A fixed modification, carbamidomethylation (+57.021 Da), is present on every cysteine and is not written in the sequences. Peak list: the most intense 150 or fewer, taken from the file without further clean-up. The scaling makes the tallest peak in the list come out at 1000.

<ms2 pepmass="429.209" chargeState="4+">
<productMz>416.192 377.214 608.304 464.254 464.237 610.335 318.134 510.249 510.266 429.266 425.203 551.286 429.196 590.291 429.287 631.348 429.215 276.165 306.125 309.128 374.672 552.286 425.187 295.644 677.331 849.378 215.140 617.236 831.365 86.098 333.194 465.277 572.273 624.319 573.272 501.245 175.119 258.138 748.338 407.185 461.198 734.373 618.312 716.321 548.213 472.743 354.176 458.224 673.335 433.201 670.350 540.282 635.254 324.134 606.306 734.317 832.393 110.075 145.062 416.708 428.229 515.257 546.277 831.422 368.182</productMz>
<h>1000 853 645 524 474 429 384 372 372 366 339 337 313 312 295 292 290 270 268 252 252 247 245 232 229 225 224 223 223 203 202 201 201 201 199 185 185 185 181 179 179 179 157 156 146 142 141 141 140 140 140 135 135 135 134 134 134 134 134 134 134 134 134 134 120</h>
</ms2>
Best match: HADHSSLTLGSGSSTTR (confidence 99%)
Modifications: none; Matched intensity: 60%; Stretches of unproven order: H1-D3, L9-G10
Explained peaks:
| m/z | ion |
|---|---|
| 86.10 | immonium L/I |
| 145.06 | internal GS |
| 175.12 | y1+ |
| 215.14 | internal LT |
| 276.17 | y2+ |
| 295.64 | y6-H2O++ |
| 306.13 | b3-H2O+ |
| 309.13 | b6-H2O++ |
| 318.13 | b6++ |
| 324.13 | b3+ |
| 374.67 | b7++ |
| 377.21 | y3+ |
| 416.19 | b8-H2O++ |
| 425.20 | b8++ |
| 461.20 | b4+ |
| 464.24 | y14+++ |
| 464.25 | y4+ |
| 501.25 | b10-H2O++ |
| 510.25 | b10++ |
| 540.28 | y11++ |
| 548.21 | b5+ |
| 551.29 | y5+ |
| 552.29 | y5+ isotope |
| 590.29 | y6-H2O+ |
| 608.30 | y6+ |
| 617.24 | b6-H2O+ |
| 618.31 | y13-H2O++ |
| 635.25 | b6+ |
| 677.33 | y7-H2O+ |
| 748.34 | b7+ |
| 831.37 | b8-H2O+ |
| 849.38 | b8+ |

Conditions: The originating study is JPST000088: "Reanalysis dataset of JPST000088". The material is from Homo sapiens. Peptides were produced with trypsin as the protease. Acquisition was done on TripleTOF 5600.